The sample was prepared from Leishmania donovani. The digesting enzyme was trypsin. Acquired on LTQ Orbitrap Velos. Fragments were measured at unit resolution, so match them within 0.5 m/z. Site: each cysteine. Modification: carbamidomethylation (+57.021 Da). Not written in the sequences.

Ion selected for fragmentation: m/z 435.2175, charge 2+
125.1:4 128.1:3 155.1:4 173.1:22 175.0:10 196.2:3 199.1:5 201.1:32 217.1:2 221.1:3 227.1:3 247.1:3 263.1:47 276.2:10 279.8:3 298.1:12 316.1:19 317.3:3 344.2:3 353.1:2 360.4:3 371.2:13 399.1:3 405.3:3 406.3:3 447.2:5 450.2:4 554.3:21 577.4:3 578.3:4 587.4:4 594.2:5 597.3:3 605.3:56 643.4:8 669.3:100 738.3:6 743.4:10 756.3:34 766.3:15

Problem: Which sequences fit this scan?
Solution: LSDMFTR - 0.99

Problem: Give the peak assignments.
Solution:
mz,ion
173.1,a2
175.0,y1
201.1,b2
276.2,y2
298.1,b3-H2O
316.1,b3
405.3,y3-H2O
447.2,b4
554.3,y4
594.2,b5
669.3,y5
738.3,y6-H2O
756.3,y6

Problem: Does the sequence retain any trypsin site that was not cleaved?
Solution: There are none.

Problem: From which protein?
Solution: Probable eukaryotic initiation factor 4A (LDBPK_320410, A0A3Q8IF94), residues 272 to 278 (shared; other genes: 2).

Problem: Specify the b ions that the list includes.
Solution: b2, b3, b4 and b5.

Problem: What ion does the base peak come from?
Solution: m/z 669.3 is y5: the last 5 residues (DMFTR), charge 1+.